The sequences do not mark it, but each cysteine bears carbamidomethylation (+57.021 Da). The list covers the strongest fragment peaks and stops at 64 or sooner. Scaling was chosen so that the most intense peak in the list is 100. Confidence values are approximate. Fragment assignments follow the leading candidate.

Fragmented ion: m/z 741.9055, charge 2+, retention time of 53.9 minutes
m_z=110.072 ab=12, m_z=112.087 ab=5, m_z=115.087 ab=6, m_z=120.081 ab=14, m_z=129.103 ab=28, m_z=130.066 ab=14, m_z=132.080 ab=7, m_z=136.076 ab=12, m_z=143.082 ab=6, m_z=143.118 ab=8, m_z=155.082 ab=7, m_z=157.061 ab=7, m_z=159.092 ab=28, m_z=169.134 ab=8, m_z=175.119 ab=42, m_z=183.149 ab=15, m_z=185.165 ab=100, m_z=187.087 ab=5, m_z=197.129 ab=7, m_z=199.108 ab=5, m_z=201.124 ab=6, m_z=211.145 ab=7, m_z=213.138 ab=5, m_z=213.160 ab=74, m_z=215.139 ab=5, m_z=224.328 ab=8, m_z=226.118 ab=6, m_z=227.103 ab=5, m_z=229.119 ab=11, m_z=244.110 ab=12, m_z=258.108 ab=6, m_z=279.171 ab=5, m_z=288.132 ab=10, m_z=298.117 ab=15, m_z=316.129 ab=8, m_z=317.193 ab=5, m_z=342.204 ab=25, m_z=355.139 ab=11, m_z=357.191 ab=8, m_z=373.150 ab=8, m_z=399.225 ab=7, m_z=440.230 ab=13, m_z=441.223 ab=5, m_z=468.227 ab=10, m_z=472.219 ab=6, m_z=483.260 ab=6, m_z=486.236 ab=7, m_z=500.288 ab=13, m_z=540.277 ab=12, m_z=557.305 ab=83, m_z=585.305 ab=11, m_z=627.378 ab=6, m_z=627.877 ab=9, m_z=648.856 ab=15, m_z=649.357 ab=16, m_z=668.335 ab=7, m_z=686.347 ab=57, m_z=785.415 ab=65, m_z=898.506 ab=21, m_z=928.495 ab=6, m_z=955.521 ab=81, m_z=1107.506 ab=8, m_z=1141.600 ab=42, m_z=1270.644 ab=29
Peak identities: y1 +R (175.119); y4 +PVE (500.288); y5 +G (557.305); y6 +E (686.347); y7 +V (785.415); y8 +L (898.506); y9 +G (955.521); y10 +W (1141.600); y11 +E (1270.644); b2 +LV (213.160); b3 +E (342.204); b5 +WG (585.305); y4-17 (483.260); y5-17 (540.277); y6-18 (668.335); a2 (185.165); int. GP (155.082); int. PV-28 (169.134); int. PV (197.129); int. VE-28 (201.124); int. VE (229.119); int. WG (244.110); int. EW-28 (288.132); int. EW-18 (298.117); int. EW (316.129); int. EWG-18 (355.139); int. WGL (357.191); int. EWG (373.150); int. GLVE (399.225); int. VEWG (472.219); int. EWGL (486.236); immonium R-17 (112.087); immonium W (159.092)
Peptide call: LVEWGLVEGPVER (99%)
Formula: C68H107N17O20
Calculated mass: 1481.7878 Da
Precursor mass error: +5.8 ppm
Intensity explained: 75%
Organism: Streptomyces peucetius
Stretches of unproven order: L1-V2, P10-E12

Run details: Sampled organism(s): Streptomyces peucetius subsp. caesius. The proteins had been digested by trypsin. These are HCD spectra acquired on Q Exactive HF.